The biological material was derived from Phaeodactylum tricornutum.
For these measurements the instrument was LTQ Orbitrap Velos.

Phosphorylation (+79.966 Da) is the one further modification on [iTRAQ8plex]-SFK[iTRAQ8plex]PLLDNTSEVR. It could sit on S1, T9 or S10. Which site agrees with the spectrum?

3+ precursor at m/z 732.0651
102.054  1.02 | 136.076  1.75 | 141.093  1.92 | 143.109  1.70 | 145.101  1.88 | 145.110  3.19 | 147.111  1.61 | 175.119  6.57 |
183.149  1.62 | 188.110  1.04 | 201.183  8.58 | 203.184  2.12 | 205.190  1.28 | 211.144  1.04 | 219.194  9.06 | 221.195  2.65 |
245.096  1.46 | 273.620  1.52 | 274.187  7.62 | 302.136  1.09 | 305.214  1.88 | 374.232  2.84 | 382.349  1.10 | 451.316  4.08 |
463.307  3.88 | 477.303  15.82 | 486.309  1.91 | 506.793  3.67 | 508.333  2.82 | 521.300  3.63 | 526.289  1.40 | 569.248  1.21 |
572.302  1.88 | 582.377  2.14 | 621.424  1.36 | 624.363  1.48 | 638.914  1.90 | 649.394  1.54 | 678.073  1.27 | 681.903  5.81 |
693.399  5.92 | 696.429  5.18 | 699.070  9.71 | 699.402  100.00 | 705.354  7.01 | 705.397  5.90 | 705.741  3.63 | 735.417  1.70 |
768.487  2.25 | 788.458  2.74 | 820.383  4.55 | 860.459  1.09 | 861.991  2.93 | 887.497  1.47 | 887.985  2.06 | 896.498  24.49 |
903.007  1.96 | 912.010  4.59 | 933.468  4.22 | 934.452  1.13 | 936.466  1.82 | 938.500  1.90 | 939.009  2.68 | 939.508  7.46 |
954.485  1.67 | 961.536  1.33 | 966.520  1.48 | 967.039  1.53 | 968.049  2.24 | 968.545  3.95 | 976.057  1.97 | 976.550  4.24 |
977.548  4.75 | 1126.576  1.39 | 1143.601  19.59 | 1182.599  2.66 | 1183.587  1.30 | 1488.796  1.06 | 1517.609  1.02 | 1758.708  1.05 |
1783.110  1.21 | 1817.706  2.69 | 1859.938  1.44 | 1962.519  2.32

Assigned site S1: [iTRAQ8plex]-S[Phospho]FK[iTRAQ8plex]PLLDNTSEVR. Ion evidence (y6 at 705.354, y7 at 820.383 and y10 at 1143.601) fits S1, not T9. A fit to y6 at 705.354, y7 at 820.383 and y10 at 1143.601 is obtained with S1 and not with S10.

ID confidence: 0.99
Ion assignments: 175.119 -> y1; 274.187 -> y2; 705.354 -> y6; 820.383 -> y7; 933.468 -> y8; 1143.601 -> y10; 572.302 -> y10(2+); 788.458 -> y11(2+); 861.991 -> y12(2+); 526.289 -> b3(2+); 1126.576 -> y10-17; 521.300 -> b2-98; 477.303 -> b3-98(2+); 582.377 -> b5-98(2+); 638.914 -> b6-98(2+); 696.429 -> b7-98(2+); 912.010 -> b11-98(2+); 961.536 -> b12-98(2+); 699.402 -> parent-98(3+); 183.149 -> int(PL-28); 211.144 -> int(PL); 102.054 -> immonium E; 305.214 -> whole tag